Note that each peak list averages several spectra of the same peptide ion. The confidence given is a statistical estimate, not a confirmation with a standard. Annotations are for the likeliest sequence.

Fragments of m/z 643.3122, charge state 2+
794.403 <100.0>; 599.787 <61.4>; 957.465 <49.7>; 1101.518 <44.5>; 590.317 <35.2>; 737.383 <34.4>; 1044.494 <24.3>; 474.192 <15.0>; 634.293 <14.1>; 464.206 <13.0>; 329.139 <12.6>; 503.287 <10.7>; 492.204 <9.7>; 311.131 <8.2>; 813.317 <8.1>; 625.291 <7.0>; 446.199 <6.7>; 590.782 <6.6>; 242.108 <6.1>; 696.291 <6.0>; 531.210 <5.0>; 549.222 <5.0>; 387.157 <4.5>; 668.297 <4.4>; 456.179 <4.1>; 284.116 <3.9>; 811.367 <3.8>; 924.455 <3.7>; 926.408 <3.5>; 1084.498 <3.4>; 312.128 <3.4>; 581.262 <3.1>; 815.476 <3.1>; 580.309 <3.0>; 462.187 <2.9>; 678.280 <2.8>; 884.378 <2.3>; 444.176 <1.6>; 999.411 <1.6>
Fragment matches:
b3	242.108
b4-H2O	311.131
b4	329.139
PGSYG internal	462.187
a5	464.206
b5-H2O	474.192
b5	492.204
y4	503.287
b6-H2O	531.210
b6	549.222
y5	590.317
y11-H2O^2+	590.782
y11^2+	599.787
parent-H2O^2+	634.293
a7	668.297
b7-H2O	678.280
b7	696.291
y6	737.383
y7	794.403
y8	957.465
y9	1044.494
y10-NH3	1084.498
y10	1101.518
Interpretation: SPGSYGFSTNLR
P(correct): 0.99
Close rivals: none
Molecular formula: C56H84N16O19 | Calculated monoisotopic mass: 1284.6099 Da | Backbone bonds with an ion: 8 of 11

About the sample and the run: Species: Zea mays. Peptides were fragmented with CID.